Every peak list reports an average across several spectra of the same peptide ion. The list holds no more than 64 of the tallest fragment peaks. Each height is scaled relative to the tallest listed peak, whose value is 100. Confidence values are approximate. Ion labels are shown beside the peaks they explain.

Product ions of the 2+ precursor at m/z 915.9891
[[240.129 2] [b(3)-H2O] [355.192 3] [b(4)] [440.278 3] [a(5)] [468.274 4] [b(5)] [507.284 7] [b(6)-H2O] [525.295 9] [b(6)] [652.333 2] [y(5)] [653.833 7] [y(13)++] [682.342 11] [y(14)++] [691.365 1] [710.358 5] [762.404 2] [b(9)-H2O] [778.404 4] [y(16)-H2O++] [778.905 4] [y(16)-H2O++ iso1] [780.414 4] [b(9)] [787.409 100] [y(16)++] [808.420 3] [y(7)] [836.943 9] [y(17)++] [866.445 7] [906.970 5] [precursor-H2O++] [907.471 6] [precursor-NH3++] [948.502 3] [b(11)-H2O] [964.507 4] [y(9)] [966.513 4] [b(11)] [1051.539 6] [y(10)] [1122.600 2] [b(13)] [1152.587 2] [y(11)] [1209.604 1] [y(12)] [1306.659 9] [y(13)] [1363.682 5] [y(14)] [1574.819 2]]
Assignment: ASVPLGPGTSVGVGNYVTR (99%)
Modified residues: none
Molecular formula: C80H131N23O26
Bonds covered: 13 of 18
Residues whose order the peaks leave open: A1-S2, N15-R19

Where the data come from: This one is from Zea mays. Precursor fragmentation: CID.